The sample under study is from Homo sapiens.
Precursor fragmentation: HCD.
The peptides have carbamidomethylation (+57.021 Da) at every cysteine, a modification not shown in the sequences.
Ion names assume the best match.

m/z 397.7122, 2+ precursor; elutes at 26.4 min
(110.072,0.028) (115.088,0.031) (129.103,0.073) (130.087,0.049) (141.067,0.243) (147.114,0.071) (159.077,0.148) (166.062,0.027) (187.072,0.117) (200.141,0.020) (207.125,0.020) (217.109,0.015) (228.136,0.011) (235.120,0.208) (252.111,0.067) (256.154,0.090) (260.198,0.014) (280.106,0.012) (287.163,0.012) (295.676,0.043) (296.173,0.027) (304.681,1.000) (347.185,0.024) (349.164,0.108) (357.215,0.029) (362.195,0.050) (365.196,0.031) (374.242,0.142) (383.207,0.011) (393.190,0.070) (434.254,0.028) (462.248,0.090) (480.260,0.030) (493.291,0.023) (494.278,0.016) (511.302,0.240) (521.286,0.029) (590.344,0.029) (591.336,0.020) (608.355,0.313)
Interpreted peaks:
ion	m/z
y1	147.114
y2	260.198
y3	374.242
y4	511.302
y4++	256.154
y5	608.355
y5++	304.681
y6++	362.195
b2	187.072
y1-H2O	129.103
y1-NH3	130.087
y3-NH3	357.215
y4-H2O	493.291
y4-NH3	494.278
a2	159.077
int(NL-CO)	200.141
int(PH-CO)	207.125
int(NL)	228.136
int(PH)	235.120
int(HN)	252.111
int(PHN)	349.164
int(HNL)	365.196
int(PHNL)	462.248
imm. H	110.072
Candidate: ADPHNLK 99%
Mods: none; Monoisotopic mass: 793.4083 Da; Bond coverage: 6 of 6